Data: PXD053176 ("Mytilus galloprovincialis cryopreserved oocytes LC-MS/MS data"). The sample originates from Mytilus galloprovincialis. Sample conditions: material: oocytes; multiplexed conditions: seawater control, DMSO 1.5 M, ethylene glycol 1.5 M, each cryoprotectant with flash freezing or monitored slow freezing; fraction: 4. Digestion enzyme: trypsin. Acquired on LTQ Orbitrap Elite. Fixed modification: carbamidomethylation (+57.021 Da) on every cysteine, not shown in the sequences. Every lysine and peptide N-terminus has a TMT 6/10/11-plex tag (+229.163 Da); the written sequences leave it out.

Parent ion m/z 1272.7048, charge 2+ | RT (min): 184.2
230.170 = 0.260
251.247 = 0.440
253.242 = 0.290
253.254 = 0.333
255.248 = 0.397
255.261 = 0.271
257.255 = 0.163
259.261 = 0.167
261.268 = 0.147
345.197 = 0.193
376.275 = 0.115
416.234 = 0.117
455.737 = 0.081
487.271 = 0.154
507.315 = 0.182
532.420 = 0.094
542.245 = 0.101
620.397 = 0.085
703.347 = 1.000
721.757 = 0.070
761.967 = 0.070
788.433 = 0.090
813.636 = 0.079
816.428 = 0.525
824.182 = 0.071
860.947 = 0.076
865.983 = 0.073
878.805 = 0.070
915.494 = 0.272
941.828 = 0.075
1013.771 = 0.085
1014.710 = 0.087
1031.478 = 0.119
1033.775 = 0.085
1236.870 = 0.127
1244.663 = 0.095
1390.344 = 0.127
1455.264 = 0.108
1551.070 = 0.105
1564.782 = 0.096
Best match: DAATDLVIQNPLTDDIIMK (prob. 0.99)
Calculated monoisotopic mass: 2543.3922 Da; Intensity explained: 44%; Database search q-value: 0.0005; Protein: Uncharacterized protein (MGAL_10B007857, A0A8B6DKJ4); Location: 158-176; Species: Mytilus galloprovincialis; Observed mass: 2543.395 Da; Stretches of unproven order: T4-D5, I8-I16
Fragment annotation:
- 230.170: tag ion
- 345.197: b1
- 376.275: y1
- 416.234: b2
- 487.271: b3
- 507.315: y2
- 542.245: internal-PLTDD
- 620.397: y3
- 703.347: b5
- 788.433: a6
- 816.428: b6
- 915.494: b7